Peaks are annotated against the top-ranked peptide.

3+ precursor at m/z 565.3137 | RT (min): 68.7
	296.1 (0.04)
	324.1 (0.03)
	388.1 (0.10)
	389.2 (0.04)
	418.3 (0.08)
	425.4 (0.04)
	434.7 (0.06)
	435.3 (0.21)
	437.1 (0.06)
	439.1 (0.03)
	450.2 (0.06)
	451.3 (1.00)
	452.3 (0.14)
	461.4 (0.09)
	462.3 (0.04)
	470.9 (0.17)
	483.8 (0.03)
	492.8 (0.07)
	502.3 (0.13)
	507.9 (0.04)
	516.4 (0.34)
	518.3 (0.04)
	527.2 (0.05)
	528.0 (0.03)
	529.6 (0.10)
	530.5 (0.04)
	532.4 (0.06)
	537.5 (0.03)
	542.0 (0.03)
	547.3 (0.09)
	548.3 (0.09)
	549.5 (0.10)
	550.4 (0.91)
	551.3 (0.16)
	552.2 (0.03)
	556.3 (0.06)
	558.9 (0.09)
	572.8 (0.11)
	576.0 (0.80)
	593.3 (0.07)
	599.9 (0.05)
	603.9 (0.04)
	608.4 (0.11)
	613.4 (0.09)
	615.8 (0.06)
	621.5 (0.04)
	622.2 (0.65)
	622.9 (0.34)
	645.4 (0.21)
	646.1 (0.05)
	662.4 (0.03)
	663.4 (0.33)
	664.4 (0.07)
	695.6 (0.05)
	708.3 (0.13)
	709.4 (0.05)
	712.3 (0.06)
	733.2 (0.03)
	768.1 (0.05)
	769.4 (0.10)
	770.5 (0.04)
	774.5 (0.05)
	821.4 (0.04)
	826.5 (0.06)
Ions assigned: 451.3 is y1 +K[TMTpro], 550.4 is y2 +V, 663.4 is y3 +L, 826.5 is y4 +Y, 593.3 is b2 +C[Carbamidomethyl]K[TMTpro], 708.3 is b3 +D, 516.4 is b5++ +C[Carbamidomethyl]Y, 572.8 is b6++ +L, 622.2 is b7++ +V, 645.4 is y3-H2O, 613.4 is b7-H2O++, 452.3 is y1 M+1, 664.4 is y3 M+1, 709.4 is b3 M+1
Proposed sequence: C[Carbamidomethyl]K[TMTpro]DC[Carbamidomethyl]YLVK[TMTpro] [99%]
Molecular formula: C62[13C]14H126N14[15N]4O20S2
Theoretical neutral mass: 1692.9188 Da
Intensity explained: 49%
Bond coverage: 6 of 7
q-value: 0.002
Source protein: Large ribosomal subunit protein bL36m (MRPL36, Q9P0J6)
Protein positions: 76-83
Neutral mass: 1692.919 Da
Order not shown by the fragments: C1-K2

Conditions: Sampled organism(s): Homo sapiens. Sample conditions: strain: HEK293; material: streptavidin pulldown of cell lysate; extract: biotinylated proteins (BASU proximity labelling, streptavidin enrichment); mixed conditions: ZIKV sfRNA-BoxB or control RNA motif, Zika virus or mock infection. Digestion: trypsin. Fragmentation was carried out by CID, with Q Exactive HF as the instrument. Fragments were measured at unit resolution, so match them within 0.5 m/z.